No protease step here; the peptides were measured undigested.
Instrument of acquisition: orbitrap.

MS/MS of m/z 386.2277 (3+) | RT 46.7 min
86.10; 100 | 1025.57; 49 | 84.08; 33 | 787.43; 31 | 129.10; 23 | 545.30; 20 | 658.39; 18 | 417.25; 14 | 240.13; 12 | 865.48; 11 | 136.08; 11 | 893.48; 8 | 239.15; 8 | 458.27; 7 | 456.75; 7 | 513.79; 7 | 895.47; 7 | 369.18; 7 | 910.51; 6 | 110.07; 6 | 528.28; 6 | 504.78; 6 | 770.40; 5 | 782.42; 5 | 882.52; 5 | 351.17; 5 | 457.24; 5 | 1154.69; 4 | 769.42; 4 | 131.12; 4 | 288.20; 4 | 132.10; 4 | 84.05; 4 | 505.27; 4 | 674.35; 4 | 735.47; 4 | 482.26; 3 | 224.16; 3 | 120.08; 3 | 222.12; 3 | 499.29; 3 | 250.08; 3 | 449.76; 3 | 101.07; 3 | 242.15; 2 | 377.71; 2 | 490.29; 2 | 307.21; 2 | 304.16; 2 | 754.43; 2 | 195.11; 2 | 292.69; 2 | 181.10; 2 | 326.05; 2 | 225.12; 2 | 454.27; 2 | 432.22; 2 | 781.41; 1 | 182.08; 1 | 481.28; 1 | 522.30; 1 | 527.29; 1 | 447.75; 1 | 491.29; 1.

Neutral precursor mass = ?
Applying (m/z − 1.00728) × 3 yields 1155.661 Da.

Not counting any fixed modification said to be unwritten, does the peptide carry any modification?
No reportable modification.

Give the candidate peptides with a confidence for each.
LQKELQERL (0.99)

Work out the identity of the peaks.
mz,ion
84.05,imm E-H2O
84.08,imm K-NH3
86.10,imm L/I
101.07,imm Q
132.10,y1
225.12,b2-NH3
242.15,b2
288.20,y2
417.25,y3
449.76,y7-NH3²⁺
458.27,y7²⁺
481.28,b4-H2O
482.26,b4-NH3
499.29,b4
504.78,b8-NH3²⁺
513.79,y8-NH3²⁺
522.30,y8²⁺
527.29,y4-H2O
528.28,y4-NH3
545.30,y4
658.39,y5
769.42,y6-H2O
770.40,y6-NH3
787.43,y6
1025.57,b8